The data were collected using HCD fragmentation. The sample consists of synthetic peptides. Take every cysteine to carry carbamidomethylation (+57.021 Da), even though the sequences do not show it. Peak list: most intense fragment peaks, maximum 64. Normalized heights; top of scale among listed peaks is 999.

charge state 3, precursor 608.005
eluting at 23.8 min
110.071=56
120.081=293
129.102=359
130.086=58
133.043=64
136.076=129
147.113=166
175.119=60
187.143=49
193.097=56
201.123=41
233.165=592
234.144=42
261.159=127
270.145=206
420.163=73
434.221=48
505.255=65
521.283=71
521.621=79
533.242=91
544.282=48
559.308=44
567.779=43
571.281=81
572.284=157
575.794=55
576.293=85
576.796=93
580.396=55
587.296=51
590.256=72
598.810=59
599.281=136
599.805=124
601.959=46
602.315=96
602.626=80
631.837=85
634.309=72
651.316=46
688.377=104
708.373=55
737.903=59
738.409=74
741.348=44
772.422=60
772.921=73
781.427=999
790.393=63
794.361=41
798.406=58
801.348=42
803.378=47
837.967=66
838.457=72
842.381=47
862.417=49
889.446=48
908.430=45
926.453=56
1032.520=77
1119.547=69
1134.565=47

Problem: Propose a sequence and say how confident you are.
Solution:
1) FISVLKAHQNIHSAEK (confidence 0.99)

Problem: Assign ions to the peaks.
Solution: 110.071 = immonium H; 120.081 = immonium F; 129.102 = y1-18; 130.086 = y1-17; 147.113 = y1; 201.123 = int. IS; 233.165 = a2; 261.159 = b2; 434.221 = y4; 521.283 = y14(3+); 521.621 = y14(3+) M+1; 567.779 = y10(2+); 571.281 = y5; 631.837 = y11(2+); 688.377 = y12(2+); 737.903 = y13(2+); 738.409 = b13(2+); 772.422 = y14-18(2+); 772.921 = y14-17(2+); 781.427 = y14(2+); 798.406 = y7; 837.967 = y15(2+); 838.457 = b15(2+); 926.453 = y8; 1134.565 = y10